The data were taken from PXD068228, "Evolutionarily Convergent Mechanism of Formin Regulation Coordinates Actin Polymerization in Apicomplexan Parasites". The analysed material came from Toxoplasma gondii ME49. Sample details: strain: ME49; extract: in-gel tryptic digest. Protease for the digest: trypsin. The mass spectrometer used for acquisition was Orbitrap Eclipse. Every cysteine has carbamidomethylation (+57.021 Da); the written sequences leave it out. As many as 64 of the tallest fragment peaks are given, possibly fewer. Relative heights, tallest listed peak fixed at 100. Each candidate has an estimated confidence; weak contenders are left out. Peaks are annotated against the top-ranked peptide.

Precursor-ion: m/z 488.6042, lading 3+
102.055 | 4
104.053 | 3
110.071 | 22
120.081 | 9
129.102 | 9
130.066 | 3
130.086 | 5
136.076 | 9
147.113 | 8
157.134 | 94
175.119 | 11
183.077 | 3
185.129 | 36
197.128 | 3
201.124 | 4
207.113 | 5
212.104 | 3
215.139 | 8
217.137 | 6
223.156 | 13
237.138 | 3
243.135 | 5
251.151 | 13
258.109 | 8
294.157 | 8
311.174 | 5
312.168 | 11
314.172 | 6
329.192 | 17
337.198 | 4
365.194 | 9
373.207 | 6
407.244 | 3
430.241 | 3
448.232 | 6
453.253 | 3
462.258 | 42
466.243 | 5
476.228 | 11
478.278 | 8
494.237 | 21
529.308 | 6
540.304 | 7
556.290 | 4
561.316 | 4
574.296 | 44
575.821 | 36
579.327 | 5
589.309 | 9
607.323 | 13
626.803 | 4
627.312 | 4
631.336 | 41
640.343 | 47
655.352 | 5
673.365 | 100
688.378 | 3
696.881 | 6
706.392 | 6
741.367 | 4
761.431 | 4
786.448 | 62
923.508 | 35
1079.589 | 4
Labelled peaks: 102.055 -> immonium E | 110.071 -> immonium H | 157.134 -> a(2) | 175.119 -> y(1) | 185.129 -> b(2) | 207.113 -> y(4)-17^2 | 215.139 -> int LE-28 | 223.156 -> int HI-28 | 243.135 -> int LE | 251.151 -> int HI | 258.109 -> int EAG | 294.157 -> int GVH | 312.168 -> y(3)-17 | 314.172 -> b(3) | 329.192 -> y(3) | 365.194 -> int AGVH | 407.244 -> int GVHI | 430.241 -> y(4) | 453.253 -> y(9)-18^2 | 462.258 -> y(9)^2 | 540.304 -> y(11)^2 | 556.290 -> y(6)-18 | 574.296 -> y(6) | 575.821 -> y(12)^2 | 631.336 -> y(13)-18^2 | 640.343 -> y(13)^2 | 655.352 -> y(7)-18 | 673.365 -> y(7) | 688.378 -> y(14)-17^2 | 696.881 -> y(14)^2 | 786.448 -> y(8) | 923.508 -> y(9) | 1079.589 -> y(11)
Peptide call: ALEAGVHIVSGTPGR (very high)
Mods: none | Bond coverage: 11 of 14 | Source protein: RNA helicase (TGME49_256770, A0A125YSV6) | Residues: 136-150 | Taxon: Toxoplasma gondii | Order taken from the database: G5-V6, S10-G11, P13-G14